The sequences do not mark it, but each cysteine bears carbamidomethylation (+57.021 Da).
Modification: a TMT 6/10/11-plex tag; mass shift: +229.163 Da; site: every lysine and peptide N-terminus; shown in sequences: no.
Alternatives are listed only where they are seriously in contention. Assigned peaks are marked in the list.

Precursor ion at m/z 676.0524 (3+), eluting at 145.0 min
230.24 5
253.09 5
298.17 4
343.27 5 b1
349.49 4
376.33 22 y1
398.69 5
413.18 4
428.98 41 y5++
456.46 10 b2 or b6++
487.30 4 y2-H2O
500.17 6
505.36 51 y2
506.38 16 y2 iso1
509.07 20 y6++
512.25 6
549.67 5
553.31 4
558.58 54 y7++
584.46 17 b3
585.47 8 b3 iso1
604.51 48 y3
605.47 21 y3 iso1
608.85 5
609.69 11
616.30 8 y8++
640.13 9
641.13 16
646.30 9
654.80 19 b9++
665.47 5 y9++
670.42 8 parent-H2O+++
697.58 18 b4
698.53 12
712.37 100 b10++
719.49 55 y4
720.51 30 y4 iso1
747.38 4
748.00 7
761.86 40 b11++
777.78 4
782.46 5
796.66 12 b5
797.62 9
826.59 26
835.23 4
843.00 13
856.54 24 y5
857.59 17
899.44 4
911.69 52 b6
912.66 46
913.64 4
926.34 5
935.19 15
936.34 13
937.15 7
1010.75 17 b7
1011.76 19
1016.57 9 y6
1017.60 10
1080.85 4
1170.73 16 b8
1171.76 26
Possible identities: {"ILQIVDVCHDVEK": "99%"}
Molecular formula: C84[13C]8H154N20[15N]2O26S; Calculated mass: 2025.1334 Da; Mass error: +1.0 ppm; Cleavages seen: 11 of 12; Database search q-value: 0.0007; Specificity: one end was not made by the enzyme; Residues whose order the peaks leave open: L2-Q3

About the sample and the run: Organism: Homo sapiens. The sample: run type: fraction series; strain: Jurkat; material: cells; health: T-cell acute lymphoblastic leukemia cell line; time: 4 hours; tmt channels: vehicle (DMSO) x3, ALV1 1 µM, ALV2 1 µM; fraction: 17. Proteins were digested with trypsin. Mass spectrometer Orbitrap Fusion Lumos, fragmentation CID. Fragment masses are of low resolution, good to about 0.5 m/z.